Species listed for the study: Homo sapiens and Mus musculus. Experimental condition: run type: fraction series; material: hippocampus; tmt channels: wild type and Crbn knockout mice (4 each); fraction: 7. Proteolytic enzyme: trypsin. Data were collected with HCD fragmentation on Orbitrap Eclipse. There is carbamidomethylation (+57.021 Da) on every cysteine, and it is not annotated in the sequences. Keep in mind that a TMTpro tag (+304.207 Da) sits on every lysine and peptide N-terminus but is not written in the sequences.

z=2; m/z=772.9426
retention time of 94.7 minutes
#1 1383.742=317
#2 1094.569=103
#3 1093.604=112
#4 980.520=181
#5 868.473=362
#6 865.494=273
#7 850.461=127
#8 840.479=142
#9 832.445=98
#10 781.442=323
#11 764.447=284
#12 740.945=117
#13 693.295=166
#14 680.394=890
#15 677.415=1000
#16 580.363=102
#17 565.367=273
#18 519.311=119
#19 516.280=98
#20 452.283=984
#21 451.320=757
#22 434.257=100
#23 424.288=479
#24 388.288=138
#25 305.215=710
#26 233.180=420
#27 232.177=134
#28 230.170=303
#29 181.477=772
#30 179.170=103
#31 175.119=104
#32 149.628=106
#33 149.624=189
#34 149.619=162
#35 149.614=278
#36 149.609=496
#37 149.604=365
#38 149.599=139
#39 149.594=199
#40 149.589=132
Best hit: FIDTSPEK
Posterior probability: 99%
Next best: -
Monoisotopic mass: 1543.8743 Da
Error: -2.4 ppm
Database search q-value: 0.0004
Taxon: Mus musculus
Residues the ladder does not order: none
Peak assignments: 677.42 -> y3; 452.28 -> b1; 680.39 -> b3; 451.32 -> y1; 305.22 -> cleaved tag; 424.29 -> a1; 868.47 -> b5; 781.44 -> b4; 764.45 -> y4; 865.49 -> y5; 565.37 -> b2; 980.52 -> y6; 840.48 -> a5; 850.46 -> b5-H2O; 1093.60 -> y7; 1094.57 -> b7; 580.36 -> y2